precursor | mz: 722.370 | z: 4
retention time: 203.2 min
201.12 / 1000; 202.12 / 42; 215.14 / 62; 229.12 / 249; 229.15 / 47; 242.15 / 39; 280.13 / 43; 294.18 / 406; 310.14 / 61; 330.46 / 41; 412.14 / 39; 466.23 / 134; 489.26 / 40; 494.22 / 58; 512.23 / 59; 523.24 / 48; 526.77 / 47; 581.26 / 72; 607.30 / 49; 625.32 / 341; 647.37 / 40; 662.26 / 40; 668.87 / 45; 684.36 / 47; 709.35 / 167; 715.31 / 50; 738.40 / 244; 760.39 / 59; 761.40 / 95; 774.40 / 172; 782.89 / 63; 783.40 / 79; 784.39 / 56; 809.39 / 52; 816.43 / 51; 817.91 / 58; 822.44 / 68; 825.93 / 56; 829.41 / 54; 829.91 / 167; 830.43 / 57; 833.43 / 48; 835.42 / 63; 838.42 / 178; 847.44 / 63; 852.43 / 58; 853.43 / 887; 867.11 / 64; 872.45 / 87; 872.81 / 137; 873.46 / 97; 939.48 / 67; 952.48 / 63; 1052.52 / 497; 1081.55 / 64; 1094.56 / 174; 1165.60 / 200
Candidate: [Carbamyl]-DLPPDTTLLDLQNNKITEIKDGDFK
ID confidence: very likely, 85%
Other contenders: DLPPDTTLLDLQNNK[Carbamyl]ITEIKDGDFK (long shot, 5%)
Localization is not certain.
Modifications: carbamylation on the N-terminus | Formula: C126H204N32O45 | Monoisotopic mass: 2885.4658 Da | Intensity explained: 37% | Protein: Decorin (DCN, P07585) | Location: 78-102 | Species: Homo sapiens | Precursor neutral mass: 2885.451 Da
Interpreted peaks (first sequence): 294.18 [y2]; 310.14 [int. PPD]; 466.23 [b4]; 512.23 [int. PPDTT]; 526.77 [y9^2]; 581.26 [b5]; 625.32 [int. PPDTTL]; 647.37 [y11^2]; 709.35 [y6]; 761.40 [y13^2]; 816.43 [y14-18^2]; 822.44 [y7]; 852.43 [b15-18^2]; 872.45 [y23^3]; 873.46 [y15-17^2]; 939.48 [y16^2]; 1052.52 [y9]; 1094.56 [y19-17^2]; 1165.60 [y10]

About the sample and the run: Taxonomy: Homo sapiens. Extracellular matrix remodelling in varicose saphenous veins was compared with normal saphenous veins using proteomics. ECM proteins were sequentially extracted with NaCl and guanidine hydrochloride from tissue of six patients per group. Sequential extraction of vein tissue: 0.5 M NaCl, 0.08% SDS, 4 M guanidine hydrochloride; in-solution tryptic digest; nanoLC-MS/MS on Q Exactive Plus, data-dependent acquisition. Experimental condition: material: saphenous vein tissue; clinical group: normal saphenous vein; extract: 4 M guanidine hydrochloride extract. Proteins were cut into peptides with trypsin. The data were collected using HCD fragmentation.